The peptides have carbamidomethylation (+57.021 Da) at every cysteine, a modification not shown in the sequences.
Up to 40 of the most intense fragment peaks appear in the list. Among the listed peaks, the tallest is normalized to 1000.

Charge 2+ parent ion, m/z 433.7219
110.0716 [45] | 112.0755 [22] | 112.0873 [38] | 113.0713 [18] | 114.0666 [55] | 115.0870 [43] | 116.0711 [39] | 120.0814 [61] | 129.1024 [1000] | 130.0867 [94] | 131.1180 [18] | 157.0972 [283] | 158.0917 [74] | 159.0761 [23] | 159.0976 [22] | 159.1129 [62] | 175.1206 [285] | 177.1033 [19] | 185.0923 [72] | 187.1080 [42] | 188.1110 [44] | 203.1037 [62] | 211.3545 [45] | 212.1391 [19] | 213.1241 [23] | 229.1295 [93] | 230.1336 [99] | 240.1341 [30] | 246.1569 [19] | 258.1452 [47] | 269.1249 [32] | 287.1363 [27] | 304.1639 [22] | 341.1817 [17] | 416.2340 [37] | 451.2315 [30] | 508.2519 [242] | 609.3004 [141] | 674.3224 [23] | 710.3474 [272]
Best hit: GVTTGFER, high, 99%
Calculated mass: 865.4294 Da
Mass error: -0.2 ppm
Matched intensity: 76%
Backbone bonds with an ion: 6 of 7
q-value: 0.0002
Protein: Large ribosomal subunit protein uL6 (rplF, Q0K634)
Organism: Cupriavidus necator
Precursor neutral mass: 865.429 Da
Residues whose order the peaks leave open: G1-V2
Fragment annotation: Imm-R-NH3 112.0873, Imm-F 120.0814, a(2) 129.1024, b(2) 157.0972, y(1)-NH3 158.0917, internal TG 159.0761, y(1) 175.1206, internal TT-H2O 185.0923, internal TT 203.1037, b(3)-H2O 240.1341, b(3) 258.1452, y(2)-NH3 287.1363, y(2) 304.1639, b(4)-H2O 341.1817, y(3) 451.2315, y(4) 508.2519, y(5) 609.3004, b(7)-H2O 674.3224, y(6) 710.3474

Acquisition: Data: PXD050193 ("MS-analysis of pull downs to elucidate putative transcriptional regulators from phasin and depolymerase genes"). Organism: Cupriavidus necator H16. Biotinylated promoter DNA on streptavidin magnetic beads pulled down proteins from French-press lysates. Eluates were separated by SDS-PAGE, then in-gel reduced, alkylated and trypsin-digested, and desalted on C18 StageTips. Analysis used a 50 cm C18 nanoLC column on a Q Exactive HF, DDA top10 HCD. Conditions of this sample: strain: Re2058/pCB113 (derived from H16); material: promoter pull-down eluate from crude protein extract; medium: mineral salts medium with canola oil and urea; treatment: promoter DNA pull-down. Digestion protease: trypsin. Run on Q Exactive HF. Multiply charged fragments may be listed at their singly charged m/z, since the data were charge-deconvoluted.